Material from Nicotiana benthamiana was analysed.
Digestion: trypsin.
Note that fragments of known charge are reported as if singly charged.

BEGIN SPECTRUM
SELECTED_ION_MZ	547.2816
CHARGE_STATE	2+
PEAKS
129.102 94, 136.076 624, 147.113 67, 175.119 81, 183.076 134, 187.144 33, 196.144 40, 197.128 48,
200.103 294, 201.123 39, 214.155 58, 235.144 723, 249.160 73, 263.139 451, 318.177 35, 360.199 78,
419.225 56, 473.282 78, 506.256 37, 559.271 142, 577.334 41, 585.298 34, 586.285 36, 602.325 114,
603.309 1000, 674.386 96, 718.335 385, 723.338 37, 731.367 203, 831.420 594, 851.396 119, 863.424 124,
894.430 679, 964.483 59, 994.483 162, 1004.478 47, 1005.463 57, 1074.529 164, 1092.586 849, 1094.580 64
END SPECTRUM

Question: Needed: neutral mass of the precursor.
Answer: The calculation (m/z − 1.00728) × 2 returns 1092.549 Da.

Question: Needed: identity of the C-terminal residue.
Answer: Lysine, symbol K.

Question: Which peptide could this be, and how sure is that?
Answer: VYIDPSTGNK
Conf.: very strong

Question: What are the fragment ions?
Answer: 147.113 is y1 +K | 318.177 is y3 +GN | 419.225 is y4 +T | 506.256 is y5 +S | 603.309 is y6 +P | 718.335 is y7 +D | 831.420 is y8 +I | 994.483 is y9 +Y | 263.139 is b2 +VY | 129.102 is y1-H2O | 585.298 is y6-H2O | 586.285 is y6-NH3 | 235.144 is a2 | 136.076 is Imm-Y

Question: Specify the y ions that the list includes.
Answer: y1, y3, y4, y5, y6, y7, y8 and y9.